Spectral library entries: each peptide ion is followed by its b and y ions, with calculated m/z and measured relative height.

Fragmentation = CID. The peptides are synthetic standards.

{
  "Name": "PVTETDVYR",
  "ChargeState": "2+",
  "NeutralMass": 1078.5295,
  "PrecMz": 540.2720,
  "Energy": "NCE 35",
  "data": {"197.128": [15, "b2"],"298.176": [5, "b3"],"338.182": [3, "y2"],"427.219": [6, "b4"],"437.251": [9, "y3"],"442.211": [1, "y7 2+"],"491.746": [1, "y8 2+"],"528.266": [10, "b5"],"552.278": [6, "y4"],"643.293": [6, "b6"],"653.325": [17, "y5"],"742.362": [1, "b7"],"782.368": [13, "y6"],"883.416": [100, "y7"],"982.484": [7, "y8"]}
}

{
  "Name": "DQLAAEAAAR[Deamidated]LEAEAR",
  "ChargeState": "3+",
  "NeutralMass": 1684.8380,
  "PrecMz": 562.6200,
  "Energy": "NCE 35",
  "data": {"175.119": [7, "y1"],"244.093": [31, "b2"],"246.156": [28, "y2"],"288.143": [5, "y5 2+"],"344.685": [21, "y6 2+"],"357.177": [22, "b3"],"375.199": [53, "y3"],"423.227": [13, "y7 2+"],"428.214": [30, "b4"],"446.236": [79, "y4"],"458.746": [24, "y8 2+"],"494.265": [6, "y9 2+"],"499.251": [39, "b5"],"499.749": [13, "b10 2+"],"529.783": [26, "y10 2+"],"556.291": [30, "b11 2+"],"575.278": [100, "y5"],"594.304": [11, "y11 2+"],"620.812": [37, "b12 2+"],"628.294": [24, "b6"],"629.823": [25, "y12 2+"],"656.331": [40, "b13 2+"],"665.341": [36, "y13 2+"],"688.362": [73, "y6"],"699.331": [17, "b7"],"720.852": [23, "b14 2+"],"721.884": [59, "y14 2+"],"756.370": [19, "b15 2+"],"770.368": [37, "b8"],"841.405": [31, "b9"],"845.448": [7, "y7"],"916.485": [6, "y8"],"998.490": [38, "b10"],"1111.574": [3, "b11"]}
}

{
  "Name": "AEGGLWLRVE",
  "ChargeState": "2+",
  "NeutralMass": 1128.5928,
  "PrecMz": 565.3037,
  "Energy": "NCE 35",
  "data": {"201.087": [12, "b2"],"247.129": [14, "y2"],"258.108": [3, "b3"],"315.130": [6, "b4"],"351.700": [1, "y5 2+"],"403.230": [45, "y3"],"428.214": [27, "b5"],"442.243": [7, "b8 2+"],"465.264": [22, "y8 2+"],"491.777": [27, "b9 2+"],"516.314": [64, "y4"],"529.785": [10, "y9 2+"],"614.293": [42, "b6"],"702.393": [100, "y5"],"727.377": [29, "b7"],"815.477": [9, "y6"],"872.499": [8, "y7"],"883.478": [36, "b8"],"929.520": [46, "y8"],"982.547": [22, "b9"]}
}

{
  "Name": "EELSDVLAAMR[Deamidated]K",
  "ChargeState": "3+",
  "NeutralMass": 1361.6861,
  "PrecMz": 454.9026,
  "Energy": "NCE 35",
  "data": {"147.113": [2, "y1"],"253.641": [8, "y4 2+"],"259.092": [1, "b2"],"289.160": [50, "y5 2+"],"304.198": [6, "y2"],"345.702": [32, "y6 2+"],"372.177": [5, "b3"],"395.236": [2, "y7 2+"],"435.238": [54, "y3"],"496.266": [73, "y9 2+"],"506.276": [66, "y4"],"552.808": [56, "y10 2+"],"574.235": [3, "b5"],"577.313": [51, "y5"],"608.798": [3, "b11 2+"],"673.304": [100, "b6"],"690.397": [8, "y6"],"786.388": [26, "b7"],"857.425": [4, "b8"],"928.462": [4, "b9"],"1059.503": [3, "b10"]}
}